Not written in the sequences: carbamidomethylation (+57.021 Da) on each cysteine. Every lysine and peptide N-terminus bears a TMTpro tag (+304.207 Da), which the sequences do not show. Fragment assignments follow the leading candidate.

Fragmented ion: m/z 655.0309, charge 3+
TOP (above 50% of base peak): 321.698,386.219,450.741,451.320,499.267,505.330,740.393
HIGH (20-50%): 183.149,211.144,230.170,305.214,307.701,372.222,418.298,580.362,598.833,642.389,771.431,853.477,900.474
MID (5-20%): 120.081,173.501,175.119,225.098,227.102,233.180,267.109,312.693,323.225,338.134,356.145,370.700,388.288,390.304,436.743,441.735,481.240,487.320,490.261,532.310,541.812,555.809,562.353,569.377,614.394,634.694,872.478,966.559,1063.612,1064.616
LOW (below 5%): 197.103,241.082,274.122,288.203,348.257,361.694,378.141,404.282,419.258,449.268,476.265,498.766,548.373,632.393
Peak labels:
183.149 PL-CO internal
197.103 SH-CO internal
211.144 PL internal
225.098 SH internal
227.102 EP internal
267.109 HE internal
274.122 LC internal
305.214 tag ion
312.693 b3-H2O²⁺
321.698 b3²⁺
338.134 EEP-H2O internal
356.145 EEP internal
361.694 y3-H2O²⁺
370.700 y3²⁺
386.219 b4²⁺
390.304 a1
418.298 b1
441.735 b5-H2O²⁺
450.741 b5²⁺
451.320 y1
487.320 b2-H2O
490.261 b6-H2O²⁺
499.267 b6²⁺
505.330 b2
532.310 y6²⁺
555.809 b7²⁺
562.353 y2-H2O
580.362 y2
614.394 a3
642.389 b3
740.393 y3
771.431 b4
853.477 y4
872.478 a5
900.474 b5
966.559 y5
1063.612 y6
1064.616 y6 13C
Top hit: LSHEEPLLCEK (confidence 99%)
Molecular formula: C74[13C]14H145N17[15N]4O26S
Calculated monoisotopic mass: 1962.0741 Da
Mass error: -1.7 ppm
Share of listed intensity explained: 77%
Neutral mass: 1962.071 Da

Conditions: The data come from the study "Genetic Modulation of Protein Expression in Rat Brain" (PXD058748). The biological material was derived from Rattus norvegicus. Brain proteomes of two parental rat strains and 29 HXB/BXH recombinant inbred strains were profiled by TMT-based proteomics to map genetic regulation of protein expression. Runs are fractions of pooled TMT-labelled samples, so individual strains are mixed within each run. Sample conditions: material: whole brain. Proteins were proteolysed with trypsin. The fragmentation method was HCD, and the measurements were made on Orbitrap Fusion.